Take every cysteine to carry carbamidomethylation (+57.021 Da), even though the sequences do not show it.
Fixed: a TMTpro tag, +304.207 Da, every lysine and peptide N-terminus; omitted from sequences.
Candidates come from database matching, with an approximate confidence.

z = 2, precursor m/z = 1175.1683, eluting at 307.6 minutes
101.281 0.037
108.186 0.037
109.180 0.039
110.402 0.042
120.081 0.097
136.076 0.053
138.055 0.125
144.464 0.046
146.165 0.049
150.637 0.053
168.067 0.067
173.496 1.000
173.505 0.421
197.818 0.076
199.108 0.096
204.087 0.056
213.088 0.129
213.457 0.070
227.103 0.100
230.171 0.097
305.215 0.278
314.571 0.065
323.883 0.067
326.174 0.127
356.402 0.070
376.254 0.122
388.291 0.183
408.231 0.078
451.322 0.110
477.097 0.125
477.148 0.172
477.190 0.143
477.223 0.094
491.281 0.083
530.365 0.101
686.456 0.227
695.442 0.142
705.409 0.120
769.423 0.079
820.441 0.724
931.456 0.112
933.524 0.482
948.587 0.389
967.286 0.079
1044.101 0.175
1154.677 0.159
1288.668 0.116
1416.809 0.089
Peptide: ADTLDLPEELPGVKPF 0.99
Modifications: only the fixed ones | Chemical formula: C96[13C]14H175N19[15N]4O32 | Monoisotopic mass: 2348.3125 Da | Explained intensity: 43% | Bond coverage: 9 of 15 | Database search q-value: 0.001 | Taxon: Mus musculus | Precursor neutral mass: 2348.322 Da | Residues whose order the peaks leave open: T3-L4, P7-E9, P11-V13, P15-F16
Explained peaks:
695.442,y3
948.587,y6
1416.809,y10
376.254,b1
491.281,b2
705.409,b4
820.441,b5
933.524,b6
1288.668,b9
1044.101,b14 2+
326.174,int. DLP
686.456,int. PGVK
120.081,immonium F
305.215,whole tag

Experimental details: The biological material was derived from Mus musculus. Digest: trypsin. Spectra were recorded on Orbitrap Fusion using HCD fragmentation.